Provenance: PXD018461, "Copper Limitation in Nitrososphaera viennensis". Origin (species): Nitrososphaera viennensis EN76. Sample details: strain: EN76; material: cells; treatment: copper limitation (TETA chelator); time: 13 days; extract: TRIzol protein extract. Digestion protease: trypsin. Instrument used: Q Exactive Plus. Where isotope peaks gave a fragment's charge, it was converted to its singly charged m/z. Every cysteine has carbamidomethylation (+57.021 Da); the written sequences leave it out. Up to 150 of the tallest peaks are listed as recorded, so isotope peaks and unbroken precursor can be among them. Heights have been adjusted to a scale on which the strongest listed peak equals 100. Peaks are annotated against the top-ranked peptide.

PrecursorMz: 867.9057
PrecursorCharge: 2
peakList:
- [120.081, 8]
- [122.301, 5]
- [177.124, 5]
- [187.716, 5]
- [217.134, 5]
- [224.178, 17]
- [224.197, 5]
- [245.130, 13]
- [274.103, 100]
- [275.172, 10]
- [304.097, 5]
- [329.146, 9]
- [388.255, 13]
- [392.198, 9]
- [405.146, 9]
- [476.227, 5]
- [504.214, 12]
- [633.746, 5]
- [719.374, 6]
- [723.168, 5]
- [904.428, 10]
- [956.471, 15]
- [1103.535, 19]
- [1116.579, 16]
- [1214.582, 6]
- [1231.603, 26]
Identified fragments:
- y3 +GAK, 275.172
- y4 +L, 388.255
- y8, 956.471
- y9 +F, 1103.535
- y10 +Q, 1231.603
- b3 +TGD, 274.103
- b4 +M, 405.146
- b5 +V, 504.214
- y10-NH3, 1214.582
- internal GDM, 304.097
- imm. F, 120.081
Putative IDs:
1. TGDMVQFFEEYLGAK [0.99]
Modified residues: none
Monoisotopic mass: 1733.7971 Da
Bond coverage: 7 of 14
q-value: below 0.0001
Source protein: Putative membrane alanyl aminopeptidase (NVIE_018390, A0A060HHL3)
Position in protein: 233-247
Species: Nitrososphaera viennensis
Observed mass: 1733.797 Da